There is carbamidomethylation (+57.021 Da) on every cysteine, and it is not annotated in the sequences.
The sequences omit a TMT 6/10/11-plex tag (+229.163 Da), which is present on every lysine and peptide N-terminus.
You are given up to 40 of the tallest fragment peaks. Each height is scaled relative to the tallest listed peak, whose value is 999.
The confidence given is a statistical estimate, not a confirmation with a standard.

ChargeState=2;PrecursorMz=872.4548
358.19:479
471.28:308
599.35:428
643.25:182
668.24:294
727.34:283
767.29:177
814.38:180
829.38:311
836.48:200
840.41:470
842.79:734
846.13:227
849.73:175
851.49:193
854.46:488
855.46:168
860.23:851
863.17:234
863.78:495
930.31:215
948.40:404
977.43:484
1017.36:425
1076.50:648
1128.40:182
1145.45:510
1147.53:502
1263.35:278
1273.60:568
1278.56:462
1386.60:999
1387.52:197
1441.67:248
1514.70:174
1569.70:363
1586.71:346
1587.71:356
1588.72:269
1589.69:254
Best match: QLQQSYVAMYQR
Confidence in the match: very high
Other possibilities: n/a
Modified residues: only the fixed ones | Chemical formula: C74[13C]4H123N20[15N]O22S | Calculated mass: 1742.8977 Da | Matched intensity: 57% | Protein: Leucine zipper putative tumor suppressor 1 (LZTS1, Q9Y250) | Location: 545-556 | Measured neutral mass: 1742.895 Da
Labelled peaks: 1386.60 = y(11), 1076.50 = b(7), 1273.60 = y(10), 1145.45 = y(9), 1147.53 = b(8), 863.78 = prec-H2O++, 977.43 = b(6), 358.19 = b(1), 1278.56 = b(9), 599.35 = b(3), 1017.36 = y(8), 1569.70 = b(11), 471.28 = b(2), 668.24 = y(5), 727.34 = b(4), 1441.67 = b(10), 930.31 = y(7), 1387.52 = y(11) 13C, 1128.40 = y(9)-NH3, 814.38 = b(5), 767.29 = y(6)

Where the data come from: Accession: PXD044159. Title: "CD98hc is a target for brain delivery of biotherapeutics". organism=Homo sapiens. The study engineers an Fc-based transport vehicle binding CD98hc (SLC3A2) to carry antibodies across the blood-brain barrier, and characterises its kinetics and biodistribution in knock-in mice and cynomolgus monkeys. These runs are TMT-multiplexed proteomics of isolated brain vessels (capillaries), likely used to profile membrane transporter targets such as CD98hc at the blood-brain barrier. The runs are two TMT sets, each split into 8 high-pH fractions. The peptides result from digestion with trypsin. How were the spectra acquired? On Orbitrap Fusion, using CID. Fragment tolerance: 0.5 m/z.